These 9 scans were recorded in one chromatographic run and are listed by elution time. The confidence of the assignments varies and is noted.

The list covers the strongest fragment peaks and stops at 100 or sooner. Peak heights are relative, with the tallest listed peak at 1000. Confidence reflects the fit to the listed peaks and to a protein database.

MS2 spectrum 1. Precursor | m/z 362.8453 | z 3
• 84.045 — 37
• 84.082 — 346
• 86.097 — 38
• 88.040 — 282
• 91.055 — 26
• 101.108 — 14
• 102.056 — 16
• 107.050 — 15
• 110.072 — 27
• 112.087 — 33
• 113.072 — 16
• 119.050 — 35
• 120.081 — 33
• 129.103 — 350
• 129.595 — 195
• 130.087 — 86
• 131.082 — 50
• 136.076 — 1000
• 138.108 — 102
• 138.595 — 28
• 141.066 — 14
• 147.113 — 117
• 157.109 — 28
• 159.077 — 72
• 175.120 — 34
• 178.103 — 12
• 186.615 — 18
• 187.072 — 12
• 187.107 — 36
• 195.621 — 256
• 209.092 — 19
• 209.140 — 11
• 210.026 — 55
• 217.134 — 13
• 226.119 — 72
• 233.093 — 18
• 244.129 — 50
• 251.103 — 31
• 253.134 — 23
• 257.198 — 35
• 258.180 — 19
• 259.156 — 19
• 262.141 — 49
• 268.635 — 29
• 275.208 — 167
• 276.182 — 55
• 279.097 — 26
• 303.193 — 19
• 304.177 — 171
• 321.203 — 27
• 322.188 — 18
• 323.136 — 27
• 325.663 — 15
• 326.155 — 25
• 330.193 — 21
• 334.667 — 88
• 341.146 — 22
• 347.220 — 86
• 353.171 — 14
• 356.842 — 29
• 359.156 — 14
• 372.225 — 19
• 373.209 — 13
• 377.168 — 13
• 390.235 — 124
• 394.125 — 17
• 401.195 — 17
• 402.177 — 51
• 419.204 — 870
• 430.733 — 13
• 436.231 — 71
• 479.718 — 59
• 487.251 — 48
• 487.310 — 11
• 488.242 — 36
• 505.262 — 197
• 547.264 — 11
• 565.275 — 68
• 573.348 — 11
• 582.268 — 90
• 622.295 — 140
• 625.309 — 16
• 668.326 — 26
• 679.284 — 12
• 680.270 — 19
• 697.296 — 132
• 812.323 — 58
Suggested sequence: RFDYDDKK [0.99]
What each peak is: 147.113 = y1, 275.208 = y2, 138.108 = y2++, 390.235 = y3, 195.621 = y3++, 505.262 = y4, 253.134 = y4++, 668.326 = y5, 334.667 = y5++, 304.177 = b2, 419.204 = b3, 582.268 = b4, 697.296 = b5, 812.323 = b6, 129.103 = y1-H2O, 130.087 = y1-NH3, 257.198 = y2-H2O, 258.180 = y2-NH3, 129.595 = y2-NH3++, 372.225 = y3-H2O, 373.209 = y3-NH3, 186.615 = y3-H2O++, 187.107 = y3-NH3++, 487.251 = y4-H2O, 244.129 = y4-H2O++, 325.663 = y5-H2O++, 326.155 = y5-NH3++, 401.195 = b3-H2O, 402.177 = b3-NH3, 679.284 = b5-H2O, 680.270 = b5-NH3, 276.182 = a2, 356.842 = prec-H2O+++, 251.103 = int DY-CO, 279.097 = int DY, 359.156 = int DDK, 394.125 = int DYD, 84.082 = imm(K-NH3), 88.040 = imm(D), 101.108 = imm(K), 112.087 = imm(R-NH3), 120.081 = imm(F), 136.076 = imm(Y)

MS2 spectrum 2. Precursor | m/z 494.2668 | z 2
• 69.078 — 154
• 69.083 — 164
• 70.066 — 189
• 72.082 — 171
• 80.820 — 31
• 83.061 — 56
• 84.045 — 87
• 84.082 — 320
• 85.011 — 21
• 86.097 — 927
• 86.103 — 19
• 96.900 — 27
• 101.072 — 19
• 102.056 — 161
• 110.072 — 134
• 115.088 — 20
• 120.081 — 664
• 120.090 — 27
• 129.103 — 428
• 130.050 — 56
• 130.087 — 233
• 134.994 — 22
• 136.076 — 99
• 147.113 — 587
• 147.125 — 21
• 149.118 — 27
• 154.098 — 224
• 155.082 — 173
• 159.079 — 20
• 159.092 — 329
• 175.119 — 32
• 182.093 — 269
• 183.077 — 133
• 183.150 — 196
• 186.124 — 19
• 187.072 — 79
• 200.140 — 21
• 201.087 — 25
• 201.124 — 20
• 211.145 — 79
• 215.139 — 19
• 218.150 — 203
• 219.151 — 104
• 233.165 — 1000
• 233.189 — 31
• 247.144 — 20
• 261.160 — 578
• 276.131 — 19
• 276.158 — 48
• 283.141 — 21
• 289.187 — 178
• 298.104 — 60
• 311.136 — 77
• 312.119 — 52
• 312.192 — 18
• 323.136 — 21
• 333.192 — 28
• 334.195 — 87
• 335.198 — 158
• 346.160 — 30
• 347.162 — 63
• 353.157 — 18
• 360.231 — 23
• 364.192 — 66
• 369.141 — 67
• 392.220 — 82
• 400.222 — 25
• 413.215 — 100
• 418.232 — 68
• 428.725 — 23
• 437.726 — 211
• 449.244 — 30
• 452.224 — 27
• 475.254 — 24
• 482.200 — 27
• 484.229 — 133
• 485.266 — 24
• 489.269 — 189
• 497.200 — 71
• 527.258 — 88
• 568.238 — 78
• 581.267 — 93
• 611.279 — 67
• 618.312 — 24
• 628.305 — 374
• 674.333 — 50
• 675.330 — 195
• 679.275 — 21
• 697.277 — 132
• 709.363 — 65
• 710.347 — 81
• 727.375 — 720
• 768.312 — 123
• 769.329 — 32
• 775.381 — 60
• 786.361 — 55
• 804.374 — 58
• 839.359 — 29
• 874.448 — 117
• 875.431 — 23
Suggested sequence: LFVTNHEK [0.99]
What each peak is: 147.113 = y1, 276.158 = y2, 413.215 = y3, 527.258 = y4, 628.305 = y5, 727.375 = y6, 364.192 = y6++, 874.448 = y7, 437.726 = y7++, 261.160 = b2, 360.231 = b3, 129.103 = y1-H2O, 130.087 = y1-NH3, 611.279 = y5-NH3, 709.363 = y6-H2O, 710.347 = y6-NH3, 428.725 = y7-H2O++, 233.165 = a2, 485.266 = prec-H2O++, 201.124 = int VT, 219.151 = int FV-CO, 247.144 = int FV, 353.157 = int TNH, 452.224 = int VTNH, 482.200 = int TNHE, 72.082 = imm(V), 84.045 = imm(E-H2O), 84.082 = imm(K-NH3), 86.097 = imm(L/I), 102.056 = imm(E), 110.072 = imm(H), 120.081 = imm(F)

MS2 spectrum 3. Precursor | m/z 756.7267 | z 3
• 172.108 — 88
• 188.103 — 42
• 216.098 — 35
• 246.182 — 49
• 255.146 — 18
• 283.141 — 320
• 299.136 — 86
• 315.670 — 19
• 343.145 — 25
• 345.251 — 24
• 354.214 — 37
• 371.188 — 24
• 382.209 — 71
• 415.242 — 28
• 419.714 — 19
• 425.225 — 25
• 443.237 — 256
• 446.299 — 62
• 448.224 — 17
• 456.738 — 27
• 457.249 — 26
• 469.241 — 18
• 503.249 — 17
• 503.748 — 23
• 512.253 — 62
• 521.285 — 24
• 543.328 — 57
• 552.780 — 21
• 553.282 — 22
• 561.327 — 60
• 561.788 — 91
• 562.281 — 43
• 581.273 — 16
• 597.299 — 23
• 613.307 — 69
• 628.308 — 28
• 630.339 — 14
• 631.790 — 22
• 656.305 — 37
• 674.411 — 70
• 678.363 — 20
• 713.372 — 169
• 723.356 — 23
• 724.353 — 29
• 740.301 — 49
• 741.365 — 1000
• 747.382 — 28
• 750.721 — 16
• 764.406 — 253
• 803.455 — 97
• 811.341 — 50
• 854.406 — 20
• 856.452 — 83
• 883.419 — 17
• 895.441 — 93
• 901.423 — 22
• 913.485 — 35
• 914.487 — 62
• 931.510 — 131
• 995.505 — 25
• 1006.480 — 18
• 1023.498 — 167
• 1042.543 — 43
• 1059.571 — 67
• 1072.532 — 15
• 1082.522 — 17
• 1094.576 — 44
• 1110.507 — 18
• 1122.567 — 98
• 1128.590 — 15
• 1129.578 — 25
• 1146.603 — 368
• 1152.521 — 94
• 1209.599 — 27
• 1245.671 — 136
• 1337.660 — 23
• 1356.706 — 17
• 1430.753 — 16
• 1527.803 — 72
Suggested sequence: GQPRQRPQSSSDSPSALRASR [0.55]
What each peak is: 1059.571 = y10, 1146.603 = y11, 283.141 = b3, 1122.567 = b10, 561.788 = b10++, 1209.599 = b11, 1042.543 = y10-NH3, 521.285 = y10-H2O++, 1128.590 = y11-H2O, 1129.578 = y11-NH3, 552.780 = b10-H2O++, 553.282 = b10-NH3++, 995.505 = b19-NH3++, 255.146 = a3, 1094.576 = a10, 750.721 = prec-H2O+++

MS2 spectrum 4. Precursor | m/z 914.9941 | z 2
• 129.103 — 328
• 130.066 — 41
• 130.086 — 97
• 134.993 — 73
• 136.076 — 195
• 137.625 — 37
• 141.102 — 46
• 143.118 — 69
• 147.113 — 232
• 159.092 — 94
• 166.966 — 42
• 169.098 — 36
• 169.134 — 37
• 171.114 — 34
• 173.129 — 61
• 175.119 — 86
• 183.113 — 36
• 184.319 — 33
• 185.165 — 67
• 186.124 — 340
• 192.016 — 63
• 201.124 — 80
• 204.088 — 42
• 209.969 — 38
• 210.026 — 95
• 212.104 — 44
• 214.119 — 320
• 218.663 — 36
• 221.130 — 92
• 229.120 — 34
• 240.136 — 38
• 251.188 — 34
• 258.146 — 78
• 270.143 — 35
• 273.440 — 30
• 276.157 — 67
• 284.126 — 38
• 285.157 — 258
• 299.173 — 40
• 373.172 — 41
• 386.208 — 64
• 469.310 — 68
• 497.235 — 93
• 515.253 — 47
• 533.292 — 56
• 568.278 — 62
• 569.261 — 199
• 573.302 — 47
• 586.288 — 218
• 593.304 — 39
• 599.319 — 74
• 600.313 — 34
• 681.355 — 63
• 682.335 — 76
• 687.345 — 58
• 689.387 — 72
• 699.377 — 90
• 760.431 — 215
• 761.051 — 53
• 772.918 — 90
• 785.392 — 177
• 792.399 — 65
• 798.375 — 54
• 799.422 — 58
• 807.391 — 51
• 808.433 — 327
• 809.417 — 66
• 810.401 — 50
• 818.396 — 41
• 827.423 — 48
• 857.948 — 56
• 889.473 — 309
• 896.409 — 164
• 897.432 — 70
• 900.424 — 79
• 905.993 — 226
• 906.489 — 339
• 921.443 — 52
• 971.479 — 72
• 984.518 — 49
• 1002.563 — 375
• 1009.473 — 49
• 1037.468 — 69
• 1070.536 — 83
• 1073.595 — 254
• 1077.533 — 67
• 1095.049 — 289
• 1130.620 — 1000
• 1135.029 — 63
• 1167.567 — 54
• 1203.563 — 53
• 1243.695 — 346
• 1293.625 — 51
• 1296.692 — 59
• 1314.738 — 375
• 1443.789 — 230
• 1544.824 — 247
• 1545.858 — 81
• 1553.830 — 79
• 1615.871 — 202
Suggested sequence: NVATEALGALEARTGVEK [0.99]
What each peak is: 147.113 = y1, 276.157 = y2, 533.292 = y5, 689.387 = y6, 760.431 = y7, 889.473 = y8, 1002.563 = y9, 1073.595 = y10, 1130.620 = y11, 1243.695 = y12, 1314.738 = y13, 1443.789 = y14, 1544.824 = y15, 772.918 = y15++, 1615.871 = y16, 808.433 = y16++, 214.119 = b2, 285.157 = b3, 386.208 = b4, 515.253 = b5, 586.288 = b6, 699.377 = b7, 827.423 = b9, 1296.692 = b13, 1553.830 = b16, 129.103 = y1-H2O, 130.086 = y1-NH3, 258.146 = y2-H2O, 799.422 = y16-H2O++, 497.235 = b5-H2O, 568.278 = b6-H2O, 569.261 = b6-NH3, 681.355 = b7-H2O, 682.335 = b7-NH3, 809.417 = b9-H2O, 810.401 = b9-NH3, 186.124 = a2, 905.993 = prec-H2O++, 906.489 = prec-NH3++, 143.118 = int VA-CO, 171.114 = int VA, 201.124 = int VE-CO, 229.120 = int VE, 373.172 = int ATEA

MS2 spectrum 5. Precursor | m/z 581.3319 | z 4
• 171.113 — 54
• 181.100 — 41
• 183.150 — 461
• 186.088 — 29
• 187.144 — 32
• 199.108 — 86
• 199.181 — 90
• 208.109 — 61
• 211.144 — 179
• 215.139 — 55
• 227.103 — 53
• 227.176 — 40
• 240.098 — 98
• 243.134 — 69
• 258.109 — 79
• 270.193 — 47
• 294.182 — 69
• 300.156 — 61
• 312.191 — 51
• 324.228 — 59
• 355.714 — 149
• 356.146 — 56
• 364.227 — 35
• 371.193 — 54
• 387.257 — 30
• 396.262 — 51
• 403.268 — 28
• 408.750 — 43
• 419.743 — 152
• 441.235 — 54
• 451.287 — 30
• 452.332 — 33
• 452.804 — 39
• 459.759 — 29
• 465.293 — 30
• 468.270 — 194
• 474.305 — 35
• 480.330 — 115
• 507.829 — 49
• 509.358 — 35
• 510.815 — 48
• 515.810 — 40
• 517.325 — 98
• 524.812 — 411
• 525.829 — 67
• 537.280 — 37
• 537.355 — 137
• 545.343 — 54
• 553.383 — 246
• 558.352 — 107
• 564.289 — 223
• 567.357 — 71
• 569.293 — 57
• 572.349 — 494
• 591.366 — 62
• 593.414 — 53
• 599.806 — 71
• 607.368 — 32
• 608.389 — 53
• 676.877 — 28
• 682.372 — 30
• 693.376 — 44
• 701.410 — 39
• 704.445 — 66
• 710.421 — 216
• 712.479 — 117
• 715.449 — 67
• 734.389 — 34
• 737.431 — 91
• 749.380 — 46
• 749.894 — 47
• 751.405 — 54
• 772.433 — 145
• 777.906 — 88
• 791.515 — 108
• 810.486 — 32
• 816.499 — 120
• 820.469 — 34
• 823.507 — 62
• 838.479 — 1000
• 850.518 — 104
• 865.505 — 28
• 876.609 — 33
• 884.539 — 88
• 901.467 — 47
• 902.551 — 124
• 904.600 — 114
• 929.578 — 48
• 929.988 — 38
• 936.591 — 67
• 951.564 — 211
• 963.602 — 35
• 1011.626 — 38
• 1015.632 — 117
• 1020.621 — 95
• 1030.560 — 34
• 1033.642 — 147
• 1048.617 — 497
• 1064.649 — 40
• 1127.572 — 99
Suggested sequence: FLKPLLIGELAPEEPSLDRGK [0.90]
What each peak is: 772.433 = y7, 901.467 = y8, 1127.572 = y10, 564.289 = y10++, 599.806 = y11++, 749.380 = y14++, 712.479 = b6, 1011.626 = b9

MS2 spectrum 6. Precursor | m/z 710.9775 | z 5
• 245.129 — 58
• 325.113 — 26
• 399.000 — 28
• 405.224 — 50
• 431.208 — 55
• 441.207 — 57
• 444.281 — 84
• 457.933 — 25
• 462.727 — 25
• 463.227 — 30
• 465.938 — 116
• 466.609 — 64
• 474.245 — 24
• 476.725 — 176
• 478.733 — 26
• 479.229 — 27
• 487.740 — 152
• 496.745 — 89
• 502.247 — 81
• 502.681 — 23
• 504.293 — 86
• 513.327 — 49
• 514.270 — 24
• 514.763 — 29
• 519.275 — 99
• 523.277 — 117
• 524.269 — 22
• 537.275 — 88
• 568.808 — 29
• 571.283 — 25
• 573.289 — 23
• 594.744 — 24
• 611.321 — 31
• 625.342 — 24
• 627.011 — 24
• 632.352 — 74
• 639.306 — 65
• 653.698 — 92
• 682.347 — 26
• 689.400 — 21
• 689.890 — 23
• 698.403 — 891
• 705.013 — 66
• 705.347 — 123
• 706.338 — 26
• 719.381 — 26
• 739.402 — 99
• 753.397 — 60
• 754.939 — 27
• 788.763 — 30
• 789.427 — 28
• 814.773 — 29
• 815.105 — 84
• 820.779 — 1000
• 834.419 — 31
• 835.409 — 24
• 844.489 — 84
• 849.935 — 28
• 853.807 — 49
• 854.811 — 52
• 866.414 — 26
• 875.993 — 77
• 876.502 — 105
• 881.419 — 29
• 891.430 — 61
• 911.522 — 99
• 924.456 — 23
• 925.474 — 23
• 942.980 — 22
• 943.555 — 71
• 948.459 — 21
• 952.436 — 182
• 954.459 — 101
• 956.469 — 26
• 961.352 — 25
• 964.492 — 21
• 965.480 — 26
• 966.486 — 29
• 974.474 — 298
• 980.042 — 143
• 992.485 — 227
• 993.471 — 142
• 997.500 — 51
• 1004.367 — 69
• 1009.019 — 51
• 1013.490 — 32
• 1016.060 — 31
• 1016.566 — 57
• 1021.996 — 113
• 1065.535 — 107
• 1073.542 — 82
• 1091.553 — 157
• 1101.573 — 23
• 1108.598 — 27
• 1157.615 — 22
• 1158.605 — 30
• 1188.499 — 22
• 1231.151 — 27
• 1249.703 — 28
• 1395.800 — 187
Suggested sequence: GPHLVQSDGTVPFWAHAGNAIPSADQIRIAPSLK [0.90]
What each peak is: 444.281 = y4, 513.327 = y9++, 1395.800 = y13, 698.403 = y13++, 465.938 = y13+++, 754.939 = y14++, 875.993 = y17++, 911.522 = y18++, 980.042 = y19++, 653.698 = y19+++, 1108.598 = y21++, 739.402 = y21+++, 820.779 = y23+++, 853.807 = y24+++, 405.224 = b4, 504.293 = b5, 632.352 = b6, 719.381 = b7, 834.419 = b8, 891.430 = b9, 992.485 = b10, 496.745 = b10++, 1091.553 = b11, 1021.996 = b20++, 689.400 = y13-H2O++, 689.890 = y13-NH3++, 974.474 = b10-H2O, 487.740 = b10-H2O++, 1073.542 = b11-H2O, 537.275 = b11-H2O++, 1013.490 = b20-NH3++, 964.492 = a10, 245.129 = int PF, 431.208 = int PFW, 502.247 = int PFWA, 639.306 = int PFWAH, 876.502 = y17++ isotope

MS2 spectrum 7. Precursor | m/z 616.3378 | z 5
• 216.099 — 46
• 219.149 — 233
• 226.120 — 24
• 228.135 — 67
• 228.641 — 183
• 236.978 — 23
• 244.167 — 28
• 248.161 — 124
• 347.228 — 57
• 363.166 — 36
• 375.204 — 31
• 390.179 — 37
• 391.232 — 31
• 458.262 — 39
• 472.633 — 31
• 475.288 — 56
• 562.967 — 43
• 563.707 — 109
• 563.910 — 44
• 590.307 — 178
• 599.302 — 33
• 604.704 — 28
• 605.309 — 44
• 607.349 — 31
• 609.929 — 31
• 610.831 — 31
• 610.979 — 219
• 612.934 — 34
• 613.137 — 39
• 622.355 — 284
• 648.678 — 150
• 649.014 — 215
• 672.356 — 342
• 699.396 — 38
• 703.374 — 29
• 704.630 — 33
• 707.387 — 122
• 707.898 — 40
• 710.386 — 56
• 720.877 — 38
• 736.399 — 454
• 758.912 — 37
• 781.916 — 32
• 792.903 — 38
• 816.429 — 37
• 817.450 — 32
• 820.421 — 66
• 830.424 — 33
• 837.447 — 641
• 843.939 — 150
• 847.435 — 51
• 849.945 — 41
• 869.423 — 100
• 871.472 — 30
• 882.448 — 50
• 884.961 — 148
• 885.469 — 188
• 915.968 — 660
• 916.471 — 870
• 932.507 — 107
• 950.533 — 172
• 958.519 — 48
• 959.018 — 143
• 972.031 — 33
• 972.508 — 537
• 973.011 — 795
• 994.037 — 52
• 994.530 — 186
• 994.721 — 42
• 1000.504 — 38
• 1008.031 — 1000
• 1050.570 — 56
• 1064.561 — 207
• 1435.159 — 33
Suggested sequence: FVHDNYVIRRTAVDSGIALLTNFQVTK [0.90]
What each peak is: 248.161 = y2, 347.228 = y3, 475.288 = y4, 622.355 = y5, 736.399 = y6, 837.447 = y7, 950.533 = y8, 843.939 = b14++, 562.967 = b14+++, 915.968 = b16++, 610.979 = b16+++, 972.508 = b17++, 648.678 = b17+++, 1008.031 = b18++, 672.356 = b18+++, 1064.561 = b19++, 458.262 = y4-NH3, 820.421 = y7-NH3, 932.507 = y8-H2O, 958.519 = y18-H2O++, 959.018 = y18-NH3++, 219.149 = a2, 612.934 = prec-NH3^5, 216.099 = int TN, 228.135 = int QV, 363.166 = int TNF, 375.204 = int FQV, 390.179 = int NFQ, 613.137 = prec-NH3^5 isotope, 649.014 = b17+++ isotope, 916.471 = b16++ isotope, 973.011 = b17++ isotope

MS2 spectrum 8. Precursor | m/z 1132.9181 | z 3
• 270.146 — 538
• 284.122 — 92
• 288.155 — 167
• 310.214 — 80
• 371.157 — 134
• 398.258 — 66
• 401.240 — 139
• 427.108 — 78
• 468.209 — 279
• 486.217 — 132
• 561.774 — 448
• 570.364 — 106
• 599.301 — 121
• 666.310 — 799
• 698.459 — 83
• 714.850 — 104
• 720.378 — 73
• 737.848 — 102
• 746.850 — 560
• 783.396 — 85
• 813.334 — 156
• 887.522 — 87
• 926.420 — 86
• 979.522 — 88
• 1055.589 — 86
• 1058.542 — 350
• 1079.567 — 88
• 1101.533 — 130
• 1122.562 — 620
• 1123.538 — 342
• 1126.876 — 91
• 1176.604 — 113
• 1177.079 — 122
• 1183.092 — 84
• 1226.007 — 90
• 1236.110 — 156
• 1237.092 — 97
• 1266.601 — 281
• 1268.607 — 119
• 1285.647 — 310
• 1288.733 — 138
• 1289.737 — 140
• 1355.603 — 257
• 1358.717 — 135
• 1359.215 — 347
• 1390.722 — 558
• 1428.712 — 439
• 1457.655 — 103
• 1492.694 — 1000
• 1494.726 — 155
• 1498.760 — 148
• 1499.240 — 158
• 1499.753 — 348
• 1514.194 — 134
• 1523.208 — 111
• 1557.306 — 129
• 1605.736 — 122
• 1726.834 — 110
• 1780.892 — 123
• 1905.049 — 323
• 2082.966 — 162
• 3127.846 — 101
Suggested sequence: STVLSEPVLFLKPSTAYAPEGSPVLM[Oxidation]PAYC[Carbamidomethyl]R [0.90]
What each peak is: 666.310 = y5, 813.334 = y6, 926.420 = y7, 1122.562 = y9, 561.774 = y9++, 1266.601 = y11, 1492.694 = y13, 746.850 = y13++, 2082.966 = y19, 1236.110 = y22++, 1390.722 = y25++, 1498.760 = y27++, 288.155 = b3, 401.240 = b4, 1905.049 = b18, 1058.542 = y9-CH4SO, 714.850 = y13-CH4SO++, 737.848 = y13-H2O++, 1358.717 = y25-CH4SO++, 270.146 = b3-H2O, 599.301 = b6-H2O, 1055.589 = b10-H2O, 284.122 = int PEG, 310.214 = int PVL, 371.157 = int PEGS, 468.209 = int PEGSP, 570.364 = int PVLFL, 698.459 = int PVLFLK, 1359.215 = y25-CH4SO++ isotope

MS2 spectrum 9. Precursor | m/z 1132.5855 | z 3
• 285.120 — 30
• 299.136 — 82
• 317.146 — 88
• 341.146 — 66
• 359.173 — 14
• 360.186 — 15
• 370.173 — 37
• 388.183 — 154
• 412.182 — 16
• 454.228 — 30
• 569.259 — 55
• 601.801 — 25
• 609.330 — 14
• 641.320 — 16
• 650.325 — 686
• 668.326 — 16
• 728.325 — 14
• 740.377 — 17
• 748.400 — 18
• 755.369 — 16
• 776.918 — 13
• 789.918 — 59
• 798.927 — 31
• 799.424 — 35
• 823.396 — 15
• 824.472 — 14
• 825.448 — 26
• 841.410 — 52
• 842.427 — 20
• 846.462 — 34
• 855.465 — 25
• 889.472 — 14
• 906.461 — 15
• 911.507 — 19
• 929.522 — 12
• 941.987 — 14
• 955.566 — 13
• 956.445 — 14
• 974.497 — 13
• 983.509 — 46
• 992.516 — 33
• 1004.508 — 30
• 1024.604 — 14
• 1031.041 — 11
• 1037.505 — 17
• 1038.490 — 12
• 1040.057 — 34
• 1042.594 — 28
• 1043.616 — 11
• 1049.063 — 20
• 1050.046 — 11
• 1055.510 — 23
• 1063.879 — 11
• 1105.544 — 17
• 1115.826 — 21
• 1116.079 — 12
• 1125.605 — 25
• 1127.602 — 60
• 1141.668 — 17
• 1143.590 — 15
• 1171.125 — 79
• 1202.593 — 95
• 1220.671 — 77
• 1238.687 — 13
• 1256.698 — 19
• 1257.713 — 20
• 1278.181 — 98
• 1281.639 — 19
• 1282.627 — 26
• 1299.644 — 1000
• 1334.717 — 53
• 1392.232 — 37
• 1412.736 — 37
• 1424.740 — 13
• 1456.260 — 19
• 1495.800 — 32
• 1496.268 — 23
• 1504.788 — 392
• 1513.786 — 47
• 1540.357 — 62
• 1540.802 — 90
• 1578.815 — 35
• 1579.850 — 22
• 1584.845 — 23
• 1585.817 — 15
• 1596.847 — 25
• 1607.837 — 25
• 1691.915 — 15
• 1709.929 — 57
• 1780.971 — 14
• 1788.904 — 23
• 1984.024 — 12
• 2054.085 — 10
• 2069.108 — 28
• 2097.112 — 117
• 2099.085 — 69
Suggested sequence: STQAPQDIDVSPRLVGFATIPPTYTMSFLSR [0.99]
What each peak is: 609.330 = y5, 740.377 = y6, 1105.544 = y9, 1202.593 = y10, 601.801 = y10++, 1299.644 = y11, 650.325 = y11++, 1412.736 = y12, 1513.786 = y13, 1788.904 = y16, 1127.602 = y20++, 1171.125 = y21++, 1220.671 = y22++, 1334.717 = y24++, 1392.232 = y25++, 1456.260 = y26++, 1504.788 = y27++, 317.146 = b3, 388.183 = b4, 728.325 = b7, 841.410 = b8, 956.445 = b9, 1055.510 = b10, 1607.837 = b15, 906.461 = b17++, 941.987 = b18++, 1984.024 = b19, 992.516 = b19++, 2097.112 = b20, 1049.063 = b20++, 1278.181 = b24++, 1281.639 = y11-H2O, 1282.627 = y11-NH3, 641.320 = y11-H2O++, 1495.800 = y27-H2O++, 1496.268 = y27-NH3++, 299.136 = b3-H2O, 370.173 = b4-H2O, 823.396 = b8-H2O, 1037.505 = b10-H2O, 1038.490 = b10-NH3, 983.509 = b19-H2O++, 1040.057 = b20-H2O++, 360.186 = a4, 1579.850 = a15, 2069.108 = a20, 341.146 = int PQD, 412.182 = int APQD, 454.228 = int PQDI, 569.259 = int PQDID, 668.326 = int PQDIDV

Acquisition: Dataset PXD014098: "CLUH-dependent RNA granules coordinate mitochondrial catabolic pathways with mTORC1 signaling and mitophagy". Species: Mus musculus. Sample conditions: material: primary hepatocytes; genotype: liver-specific Cluh knockout. Proteins were cut into peptides with trypsin. The spectra come from Q Exactive, and fragmentation was by HCD.